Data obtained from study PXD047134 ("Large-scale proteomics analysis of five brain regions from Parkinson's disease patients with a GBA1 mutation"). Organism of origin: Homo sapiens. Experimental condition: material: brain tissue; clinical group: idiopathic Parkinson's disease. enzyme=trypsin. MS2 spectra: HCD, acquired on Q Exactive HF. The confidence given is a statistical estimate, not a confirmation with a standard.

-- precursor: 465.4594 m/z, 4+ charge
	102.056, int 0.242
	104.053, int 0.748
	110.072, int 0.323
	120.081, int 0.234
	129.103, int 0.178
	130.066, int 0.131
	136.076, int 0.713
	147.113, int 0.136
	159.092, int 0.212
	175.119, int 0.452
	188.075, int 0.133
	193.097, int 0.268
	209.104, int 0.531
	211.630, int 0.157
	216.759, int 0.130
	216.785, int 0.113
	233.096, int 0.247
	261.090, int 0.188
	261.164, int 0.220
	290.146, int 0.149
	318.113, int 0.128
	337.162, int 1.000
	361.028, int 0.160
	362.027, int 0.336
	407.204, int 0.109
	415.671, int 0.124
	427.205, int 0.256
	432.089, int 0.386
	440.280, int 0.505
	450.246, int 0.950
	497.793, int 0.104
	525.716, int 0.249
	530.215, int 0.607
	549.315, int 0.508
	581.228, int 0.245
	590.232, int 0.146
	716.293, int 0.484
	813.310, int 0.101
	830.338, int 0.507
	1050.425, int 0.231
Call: AHQLVMEGYNWCHDR
Conf.: very high
Calculated monoisotopic mass: 1857.8039 Da
Intensity explained: 74%
Bond coverage: 12 of 14
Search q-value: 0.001
Residues the ladder does not order: A1-H2, G8-Y9
Fragment annotation: imm. E at 102.06, imm. M at 104.05, imm. H at 110.07, imm. Y at 136.08, imm. W at 159.09, y(1) at 175.12, b(2) at 209.10, internal ME-CO at 233.10, internal ME at 261.09, y(2) at 290.15, internal MEG at 318.11, b(3) at 337.16, y(6) 2+ at 415.67, y(3) at 427.21, b(4) at 450.25, y(8) 2+ at 525.72, y(4) at 530.22, b(5) at 549.32, y(9)-H2O 2+ at 581.23, y(9) 2+ at 590.23, y(5) at 716.29, y(6)-NH3 at 813.31, y(6) at 830.34, y(8) at 1050.43